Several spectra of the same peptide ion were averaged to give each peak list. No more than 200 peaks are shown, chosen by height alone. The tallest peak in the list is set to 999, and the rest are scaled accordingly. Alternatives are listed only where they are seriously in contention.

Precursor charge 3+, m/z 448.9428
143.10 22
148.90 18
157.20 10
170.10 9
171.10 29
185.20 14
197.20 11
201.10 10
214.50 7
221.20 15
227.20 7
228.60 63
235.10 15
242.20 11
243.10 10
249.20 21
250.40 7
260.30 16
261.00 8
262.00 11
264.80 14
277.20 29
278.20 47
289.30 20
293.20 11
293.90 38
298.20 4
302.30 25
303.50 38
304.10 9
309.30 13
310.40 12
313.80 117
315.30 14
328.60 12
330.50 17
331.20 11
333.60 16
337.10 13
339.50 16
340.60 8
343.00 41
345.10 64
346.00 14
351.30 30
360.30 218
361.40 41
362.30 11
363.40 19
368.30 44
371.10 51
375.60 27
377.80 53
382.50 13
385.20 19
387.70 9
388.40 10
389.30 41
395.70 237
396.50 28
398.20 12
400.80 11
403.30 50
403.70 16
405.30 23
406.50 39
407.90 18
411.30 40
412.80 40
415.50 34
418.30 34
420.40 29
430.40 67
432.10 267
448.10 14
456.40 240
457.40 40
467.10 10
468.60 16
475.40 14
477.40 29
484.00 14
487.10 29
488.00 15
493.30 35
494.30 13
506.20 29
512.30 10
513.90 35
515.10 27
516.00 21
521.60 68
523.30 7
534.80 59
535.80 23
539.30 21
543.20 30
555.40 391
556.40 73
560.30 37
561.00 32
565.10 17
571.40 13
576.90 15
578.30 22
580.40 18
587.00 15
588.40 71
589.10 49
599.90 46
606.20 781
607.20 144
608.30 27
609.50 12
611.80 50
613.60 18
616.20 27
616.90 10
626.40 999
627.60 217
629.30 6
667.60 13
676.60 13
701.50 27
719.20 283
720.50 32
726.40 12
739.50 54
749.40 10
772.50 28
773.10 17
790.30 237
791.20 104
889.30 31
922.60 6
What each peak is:
456.40 → y4+
555.40 → y5+ +V
626.40 → y6+ +A
313.80 → y6++
739.50 → y7+ +L
277.20 → b2+ +IY
493.30 → b4+ +TD
606.20 → b5+ +L
719.20 → b6+ +L
360.30 → b6++
790.30 → b7+ +A
395.70 → b7++
889.30 → b8+ +V
457.40 → y4+ M+1
494.30 → b4+ M+1
556.40 → y5+ M+1
607.20 → b5+ M+1
627.60 → y6+ M+1
791.20 → b7+ M+1
Leading candidate: IYTDLLAVPVIK
Match confidence: 99%
Modifications: none; Monoisotopic mass: 1343.8064 Da; Matched intensity: 59%; From protein: Putative proline--tRNA ligase C19C7.06 (prs1, O60155); Residues: 387-398; Organism: Schizosaccharomyces pombe; Order not shown by the fragments: I1-Y2, T3-D4, P9-K12

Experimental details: The sample derives from Schizosaccharomyces pombe. The fragments were produced by CID. MS2 resolution: low (0.5 m/z tolerance).